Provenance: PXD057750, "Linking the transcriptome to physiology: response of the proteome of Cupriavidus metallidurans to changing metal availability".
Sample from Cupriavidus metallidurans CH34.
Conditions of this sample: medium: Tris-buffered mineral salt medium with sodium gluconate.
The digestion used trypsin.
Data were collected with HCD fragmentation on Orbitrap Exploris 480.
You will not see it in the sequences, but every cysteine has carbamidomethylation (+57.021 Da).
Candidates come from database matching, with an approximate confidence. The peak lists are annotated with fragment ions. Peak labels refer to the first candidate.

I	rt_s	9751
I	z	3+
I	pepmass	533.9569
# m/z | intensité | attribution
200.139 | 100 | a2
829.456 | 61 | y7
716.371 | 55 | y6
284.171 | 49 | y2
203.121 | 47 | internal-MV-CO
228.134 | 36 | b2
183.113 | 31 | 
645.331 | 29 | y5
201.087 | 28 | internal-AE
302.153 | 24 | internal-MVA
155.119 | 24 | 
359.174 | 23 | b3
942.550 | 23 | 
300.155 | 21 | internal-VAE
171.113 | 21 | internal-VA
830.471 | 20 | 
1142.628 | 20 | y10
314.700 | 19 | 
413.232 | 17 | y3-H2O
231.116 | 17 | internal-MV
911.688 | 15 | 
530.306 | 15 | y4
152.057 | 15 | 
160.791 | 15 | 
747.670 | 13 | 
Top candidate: NLMVAEILADVFHK
Est. probability: 99%
Modified residues: none; Molecular formula: C73H118N18O20S; Monoisotopic mass: 1598.8490 Da; Share of listed intensity explained: 76%; Cleavages seen: 8 of 13; From protein: Polyphosphate kinase-2-related domain-containing protein (Rmet_0152, Q1LS38); Residues: 238-251; Taxon: Cupriavidus metallidurans; Precursor neutral mass: 1598.849 Da; Residues the ladder does not order: N1-L2, A5-I7, V11-F12, H13-K14